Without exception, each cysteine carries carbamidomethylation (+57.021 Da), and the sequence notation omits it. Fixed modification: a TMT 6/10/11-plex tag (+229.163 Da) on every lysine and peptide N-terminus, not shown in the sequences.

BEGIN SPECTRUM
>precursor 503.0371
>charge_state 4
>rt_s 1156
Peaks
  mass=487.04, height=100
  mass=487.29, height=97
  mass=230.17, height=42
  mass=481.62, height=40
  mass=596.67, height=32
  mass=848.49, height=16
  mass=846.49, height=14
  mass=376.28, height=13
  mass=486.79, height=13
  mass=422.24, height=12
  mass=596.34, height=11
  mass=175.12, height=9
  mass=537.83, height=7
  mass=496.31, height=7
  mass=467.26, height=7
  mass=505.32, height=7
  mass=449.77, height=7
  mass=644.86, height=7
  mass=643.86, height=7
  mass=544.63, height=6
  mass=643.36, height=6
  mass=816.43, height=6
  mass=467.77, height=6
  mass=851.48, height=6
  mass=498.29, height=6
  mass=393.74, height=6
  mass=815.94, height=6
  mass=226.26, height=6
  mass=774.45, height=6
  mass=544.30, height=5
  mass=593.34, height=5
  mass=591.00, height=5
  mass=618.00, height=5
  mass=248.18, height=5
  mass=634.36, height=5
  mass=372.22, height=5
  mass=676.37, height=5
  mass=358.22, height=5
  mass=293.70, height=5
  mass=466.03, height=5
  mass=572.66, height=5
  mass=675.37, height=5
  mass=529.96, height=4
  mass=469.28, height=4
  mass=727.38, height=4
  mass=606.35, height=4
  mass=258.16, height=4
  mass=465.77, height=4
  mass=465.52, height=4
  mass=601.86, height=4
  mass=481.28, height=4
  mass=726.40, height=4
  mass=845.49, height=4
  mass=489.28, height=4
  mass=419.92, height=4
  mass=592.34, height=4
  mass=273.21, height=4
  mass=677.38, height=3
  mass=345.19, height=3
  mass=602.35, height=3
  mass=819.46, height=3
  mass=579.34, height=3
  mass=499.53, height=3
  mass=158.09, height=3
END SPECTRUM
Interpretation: ERVEQM[Oxidation]KEEK
How sure: probable
PTMs: oxidation on M6; Cleavages seen: 6 of 9; Order not shown by the fragments: E1-R2, V3-E4, Q5-M6
Marked peaks:
mz,ion
376.28,y1 +K
505.32,y2 +E
634.36,y3 +E
496.31,y4^2+ +K
258.16,b2^2+ +ER
372.22,b4^2+ +VE
498.29,b2-NH3
726.40,b4-NH3
487.04,precursor-CH4SO^4+
230.17,tag ion
487.29,precursor-CH4SO^4+ 13C

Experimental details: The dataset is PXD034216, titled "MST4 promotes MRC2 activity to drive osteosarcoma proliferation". The analysed material came from Homo sapiens. Proteins were proteolysed with trypsin. The peptide ions were fragmented by HCD; the mass spectrometer was Orbitrap Fusion.